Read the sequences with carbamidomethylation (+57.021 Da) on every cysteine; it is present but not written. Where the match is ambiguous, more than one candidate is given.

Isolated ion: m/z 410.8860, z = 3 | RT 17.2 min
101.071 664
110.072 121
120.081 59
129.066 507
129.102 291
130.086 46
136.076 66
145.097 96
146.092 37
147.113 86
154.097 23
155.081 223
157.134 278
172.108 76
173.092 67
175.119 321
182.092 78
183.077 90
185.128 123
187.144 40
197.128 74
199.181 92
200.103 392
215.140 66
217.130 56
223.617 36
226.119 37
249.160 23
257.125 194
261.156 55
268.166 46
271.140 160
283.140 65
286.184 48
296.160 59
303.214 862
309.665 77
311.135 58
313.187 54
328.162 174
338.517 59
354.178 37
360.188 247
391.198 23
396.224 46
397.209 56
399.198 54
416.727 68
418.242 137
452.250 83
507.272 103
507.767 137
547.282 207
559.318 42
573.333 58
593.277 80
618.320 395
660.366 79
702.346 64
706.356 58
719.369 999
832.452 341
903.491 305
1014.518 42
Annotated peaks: 719.369 [y6] | 303.214 [y2] | 101.071 [a2] | 129.066 [b2] | 618.320 [y5] | 200.103 [b3] | 832.452 [y7] | 175.119 [y1] | 903.491 [y8] | 157.134 [int(AI-CO)] | 360.188 [y6²⁺] | 155.081 [int(TA-H2O)] | 547.282 [y4] | 257.125 [int(GAQ)] | 328.162 [b4] | 271.140 [int(AQA)] | 418.242 [y3] | 507.767 [y9-NH3²⁺] | 185.128 [int(AI)] | 507.272 [y9-H2O²⁺] | 145.097 [int(TA-CO)] | 452.250 [y8²⁺] | 182.092 [b3-H2O] | 309.665 [y5²⁺] | 172.108 [a3] | 197.128 [int(IT-H2O)] | 416.727 [y7²⁺] | 173.092 [int(TA)] | 215.140 [int(IT)] | 702.346 [y6-NH3] | 311.135 [b4-NH3] | 313.187 [int(QAI)] | 399.198 [b5] | 286.184 [y2-NH3] | 1014.518 [y9-NH3] | 187.144 [int(IT-CO)]
Sequence: AGAQAITAEDKR
Confidence in the match: firm
Competing matches: -
PTMs: none
Elemental formula: C50H87N17O19
Calculated monoisotopic mass: 1229.6364 Da
Intensity explained: 81%
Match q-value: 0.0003
Precursor neutral mass: 1229.636 Da
Order taken from the database: A1-G2

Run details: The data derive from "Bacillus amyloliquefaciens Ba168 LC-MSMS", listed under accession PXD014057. Sample organism: Bacillus amyloliquefaciens. Recorded for this sample: strain: Ba168 (CGMCC 6462); material: culture supernatant proteins; medium: inorganic nitrogen medium (glucose, ammonium sulfate); time: 72 h; extract: ammonium sulfate precipitate, tryptic digest. The proteins underwent trypsin digestion. Recorded on Q Exactive.